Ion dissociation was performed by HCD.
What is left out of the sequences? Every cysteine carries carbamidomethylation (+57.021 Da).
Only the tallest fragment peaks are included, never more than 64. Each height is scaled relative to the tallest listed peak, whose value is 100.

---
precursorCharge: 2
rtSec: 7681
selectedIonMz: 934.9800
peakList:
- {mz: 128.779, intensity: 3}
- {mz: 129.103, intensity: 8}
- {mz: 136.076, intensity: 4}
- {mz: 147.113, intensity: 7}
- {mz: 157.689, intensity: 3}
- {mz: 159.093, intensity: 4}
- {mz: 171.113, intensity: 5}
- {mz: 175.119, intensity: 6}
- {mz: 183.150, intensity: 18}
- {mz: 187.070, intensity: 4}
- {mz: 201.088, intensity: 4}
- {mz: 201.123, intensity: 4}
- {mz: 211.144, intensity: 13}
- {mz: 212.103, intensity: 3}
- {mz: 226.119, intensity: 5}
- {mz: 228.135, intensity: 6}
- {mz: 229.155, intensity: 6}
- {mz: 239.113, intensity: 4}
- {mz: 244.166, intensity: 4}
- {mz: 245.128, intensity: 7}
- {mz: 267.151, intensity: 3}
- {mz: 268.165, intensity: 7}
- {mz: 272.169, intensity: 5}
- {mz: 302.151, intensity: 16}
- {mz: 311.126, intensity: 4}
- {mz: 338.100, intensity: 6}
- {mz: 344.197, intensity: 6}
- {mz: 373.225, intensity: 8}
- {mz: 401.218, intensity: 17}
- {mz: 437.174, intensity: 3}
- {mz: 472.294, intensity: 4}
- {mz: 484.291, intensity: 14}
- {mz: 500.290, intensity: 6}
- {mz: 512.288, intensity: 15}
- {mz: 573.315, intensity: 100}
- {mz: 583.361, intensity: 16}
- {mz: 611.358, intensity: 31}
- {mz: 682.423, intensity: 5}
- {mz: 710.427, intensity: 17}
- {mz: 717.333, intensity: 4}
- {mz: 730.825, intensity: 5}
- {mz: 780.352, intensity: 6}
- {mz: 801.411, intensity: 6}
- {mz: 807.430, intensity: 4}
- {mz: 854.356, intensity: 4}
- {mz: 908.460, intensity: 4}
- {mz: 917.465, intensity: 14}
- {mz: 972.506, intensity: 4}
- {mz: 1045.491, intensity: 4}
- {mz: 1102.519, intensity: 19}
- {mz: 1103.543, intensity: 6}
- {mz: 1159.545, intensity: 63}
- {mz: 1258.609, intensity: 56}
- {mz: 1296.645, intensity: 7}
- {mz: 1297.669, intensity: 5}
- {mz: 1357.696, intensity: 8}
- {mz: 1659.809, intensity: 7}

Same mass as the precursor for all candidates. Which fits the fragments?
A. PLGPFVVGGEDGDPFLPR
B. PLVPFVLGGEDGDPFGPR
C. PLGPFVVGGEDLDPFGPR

C, that is, PLGPFVVGGEDLDPFGPR.

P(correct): 0.99
Peak labels: internal LG (171.11) | y1 (175.12) | a2 (183.15) | internal GE (187.07) | b2 (211.14) | internal PF (245.13) | b3 (268.17) | y2 (272.17) | internal GPF (302.15) | internal PFV (344.20) | internal GPFV (401.22) | a5 (484.29) | internal PFVVG (500.29) | b5 (512.29) | y5 (573.32) | a6 (583.36) | b6 (611.36) | b7 (710.43) | y7 (801.41) | y9 (1045.49) | y10 (1102.52) | y11 (1159.55) | y12 (1258.61) | b13 (1296.65) | y13 (1357.70)